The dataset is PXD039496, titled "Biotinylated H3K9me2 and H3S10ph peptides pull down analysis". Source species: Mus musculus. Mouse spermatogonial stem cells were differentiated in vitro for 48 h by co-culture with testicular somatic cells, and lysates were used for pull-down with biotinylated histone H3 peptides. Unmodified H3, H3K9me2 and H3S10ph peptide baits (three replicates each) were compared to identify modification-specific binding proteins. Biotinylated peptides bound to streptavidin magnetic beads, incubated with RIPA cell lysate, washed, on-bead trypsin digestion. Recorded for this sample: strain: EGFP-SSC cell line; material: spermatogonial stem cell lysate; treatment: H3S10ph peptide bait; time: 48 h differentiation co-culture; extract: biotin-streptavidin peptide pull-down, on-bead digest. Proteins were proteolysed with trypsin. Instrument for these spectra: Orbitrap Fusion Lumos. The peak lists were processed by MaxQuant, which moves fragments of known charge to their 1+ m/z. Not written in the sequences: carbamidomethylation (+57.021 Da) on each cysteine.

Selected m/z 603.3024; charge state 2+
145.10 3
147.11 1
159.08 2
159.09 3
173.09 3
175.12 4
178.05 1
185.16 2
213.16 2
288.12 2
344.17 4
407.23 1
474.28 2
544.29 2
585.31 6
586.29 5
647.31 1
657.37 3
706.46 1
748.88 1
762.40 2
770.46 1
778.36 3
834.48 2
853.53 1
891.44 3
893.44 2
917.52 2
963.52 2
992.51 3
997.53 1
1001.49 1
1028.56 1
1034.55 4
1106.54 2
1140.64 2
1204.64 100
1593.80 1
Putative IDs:
- VSQLMEWANK (90%)
Mods: none | Molecular formula: C53H84N14O16S | Precursor mass error: -0.7 ppm | Intensity explained: 8% | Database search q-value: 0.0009 | Observed mass: 1204.590 Da
Matched peaks: 147.11 -> y1 +K, 647.31 -> y5, 778.36 -> y6 +M, 891.44 -> y7 +L, 1106.54 -> y9 +SQ, 1001.49 -> y8-H2O, 159.09 -> W immonium